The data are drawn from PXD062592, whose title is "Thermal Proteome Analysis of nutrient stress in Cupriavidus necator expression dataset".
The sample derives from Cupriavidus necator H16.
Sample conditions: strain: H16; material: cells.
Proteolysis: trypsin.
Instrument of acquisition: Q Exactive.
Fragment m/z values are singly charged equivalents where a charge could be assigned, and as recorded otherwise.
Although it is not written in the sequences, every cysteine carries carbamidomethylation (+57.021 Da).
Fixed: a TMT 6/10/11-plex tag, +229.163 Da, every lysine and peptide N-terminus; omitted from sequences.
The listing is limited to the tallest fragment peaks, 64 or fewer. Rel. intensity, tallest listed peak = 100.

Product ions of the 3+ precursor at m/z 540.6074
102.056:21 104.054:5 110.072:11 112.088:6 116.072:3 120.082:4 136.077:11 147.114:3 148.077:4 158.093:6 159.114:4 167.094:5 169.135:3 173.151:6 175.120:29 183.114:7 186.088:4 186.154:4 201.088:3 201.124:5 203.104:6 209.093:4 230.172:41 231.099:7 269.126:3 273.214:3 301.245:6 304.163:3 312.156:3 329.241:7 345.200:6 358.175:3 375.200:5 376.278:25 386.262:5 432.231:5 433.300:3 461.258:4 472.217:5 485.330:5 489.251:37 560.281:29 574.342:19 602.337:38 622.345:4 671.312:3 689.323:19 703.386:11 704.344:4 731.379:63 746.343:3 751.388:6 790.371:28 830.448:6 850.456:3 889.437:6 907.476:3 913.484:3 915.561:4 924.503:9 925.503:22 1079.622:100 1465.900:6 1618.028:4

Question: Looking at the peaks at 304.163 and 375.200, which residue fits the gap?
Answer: It works out to 71.037, which fits alanine (A) (residue mass 71.037).

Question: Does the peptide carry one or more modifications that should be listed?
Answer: No.

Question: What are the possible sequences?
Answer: DSGLEVTEANAER
Estimated probability: 99%

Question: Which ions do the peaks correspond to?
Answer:
- y_1, 175.120
- y_2, 304.163
- y_3, 375.200
- y_5, 560.281
- y_6, 689.323
- y_7, 790.371
- y_8, 889.437
- b_1, 345.200
- b_2, 432.231
- b_3, 489.251
- b_4, 602.337
- b_5, 731.379
- b_6, 830.448
- y_1-NH3, 158.093
- y_3-NH3, 358.175
- y_4-NH3, 472.217
- y_6-H2O, 671.312
- b_7-H2O, 913.484
- a_3, 461.258
- a_4, 574.342
- a_5, 703.386
- internal-VT-H2O, 183.114
- internal-AN, 186.088
- internal-EA, 201.088
- internal-VT, 201.124
- internal-TE-CO, 203.104
- internal-TE, 231.099
- immonium E, 102.056
- immonium R-NH3, 112.088
- intact tag, 230.172

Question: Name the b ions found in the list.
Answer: b1, b2, b3, b4, b5 and b6.

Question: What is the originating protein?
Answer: 3-oxoacyl-[acyl-carrier-protein] synthase 2 (fabF, Q0K8M3), residues 88 to 100.

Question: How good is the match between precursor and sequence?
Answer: Error +0.1 ppm vs. calculated m/z 540.6073.

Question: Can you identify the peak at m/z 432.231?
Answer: That's b_2 at m/z 432.231, in other words the first 2 residues (DS), charge 1+.